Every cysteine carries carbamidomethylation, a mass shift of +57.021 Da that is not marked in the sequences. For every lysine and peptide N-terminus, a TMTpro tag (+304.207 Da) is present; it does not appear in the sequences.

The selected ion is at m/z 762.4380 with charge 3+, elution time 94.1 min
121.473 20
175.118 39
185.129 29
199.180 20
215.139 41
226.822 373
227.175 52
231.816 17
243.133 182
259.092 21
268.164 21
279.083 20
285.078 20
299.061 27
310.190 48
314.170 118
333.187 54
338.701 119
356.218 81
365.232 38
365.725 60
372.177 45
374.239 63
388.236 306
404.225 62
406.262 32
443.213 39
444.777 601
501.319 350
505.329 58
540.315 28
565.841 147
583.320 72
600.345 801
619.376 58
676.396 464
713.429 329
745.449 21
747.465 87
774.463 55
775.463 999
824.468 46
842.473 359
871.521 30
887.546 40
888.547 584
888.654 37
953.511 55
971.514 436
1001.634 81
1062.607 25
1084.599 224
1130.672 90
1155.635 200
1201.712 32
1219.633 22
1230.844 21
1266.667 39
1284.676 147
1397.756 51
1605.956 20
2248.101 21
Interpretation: TVNGVILEALEEIPVAGTR
Reliability: 0.99
Precursor error: -1.8 ppm | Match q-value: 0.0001 | Residues whose order the peaks leave open: P14-V15, G17-T18
Assigned peaks: y1+ +R at 175.118 | y3+ +GT at 333.187 | y4+ +A at 404.225 | y6+ +PV at 600.345 | y7+ +I at 713.429 | y8+ +E at 842.473 | y9+ +E at 971.514 | y10+ +L at 1084.599 | y11+ +A at 1155.635 | y12+ +E at 1284.676 | y13+ +L at 1397.756 | b1+ +T at 406.262 | b2+ +V at 505.329 | b3+ +N at 619.376 | b4+ +G at 676.396 | b5+ +V at 775.463 | b6+ +I at 888.547 | b7+ +L at 1001.634 | b8+ +E at 1130.672 | b9+ +A at 1201.712 | y6-NH3+ at 583.320 | y8-H2O+ at 824.468 | y9-H2O+ at 953.511 | y12-H2O+ at 1266.667 | b6-NH3+ at 871.521 | a5+ at 747.465 | int(AL) at 185.129 | int(IL-CO) at 199.180 | int(LE-CO) at 215.139 | int(IL) at 227.175 | int(LE) at 243.133 | int(EE) at 259.092 | int(PVA) at 268.164 | int(LEA) at 314.170 | int(ILE) at 356.218 | int(LEE) at 372.177 | int(EALE) at 443.213

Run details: Peptides were produced with trypsin as the protease. For these measurements the instrument was Orbitrap Fusion Lumos.